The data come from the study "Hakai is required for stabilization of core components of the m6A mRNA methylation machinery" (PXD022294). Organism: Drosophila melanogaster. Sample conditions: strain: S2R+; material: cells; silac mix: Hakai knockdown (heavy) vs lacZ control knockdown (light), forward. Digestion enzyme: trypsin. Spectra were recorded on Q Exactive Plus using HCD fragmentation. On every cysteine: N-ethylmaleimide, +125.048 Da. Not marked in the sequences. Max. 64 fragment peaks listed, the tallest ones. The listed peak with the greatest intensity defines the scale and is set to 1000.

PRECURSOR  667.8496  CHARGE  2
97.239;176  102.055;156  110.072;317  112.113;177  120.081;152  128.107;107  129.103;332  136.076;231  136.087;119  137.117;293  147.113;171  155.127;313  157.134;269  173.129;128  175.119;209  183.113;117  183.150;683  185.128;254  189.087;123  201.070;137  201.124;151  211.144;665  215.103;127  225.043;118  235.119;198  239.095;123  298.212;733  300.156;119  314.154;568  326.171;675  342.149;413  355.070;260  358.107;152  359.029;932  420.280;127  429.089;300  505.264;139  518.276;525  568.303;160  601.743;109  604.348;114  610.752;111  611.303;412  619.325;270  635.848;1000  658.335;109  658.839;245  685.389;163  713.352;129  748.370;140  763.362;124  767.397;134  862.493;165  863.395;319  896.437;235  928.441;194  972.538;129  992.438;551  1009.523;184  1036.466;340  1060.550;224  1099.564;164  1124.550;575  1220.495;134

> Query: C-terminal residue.
Lysine (K)

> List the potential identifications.
LPVEERCVHK (95%)

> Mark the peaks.
y1 (147.113), y4 (611.303), y5 (767.397), y6 (896.437), y8 (1124.550), b2 (211.144), b5 (568.303), y1-H2O (129.103), a2 (183.150), precursor-H2O++ (658.839), PVE internal (326.171), imm(E) (102.055), imm(H) (110.072)

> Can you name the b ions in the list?
b2 and b5.

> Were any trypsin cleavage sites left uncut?
1 missed: after R6.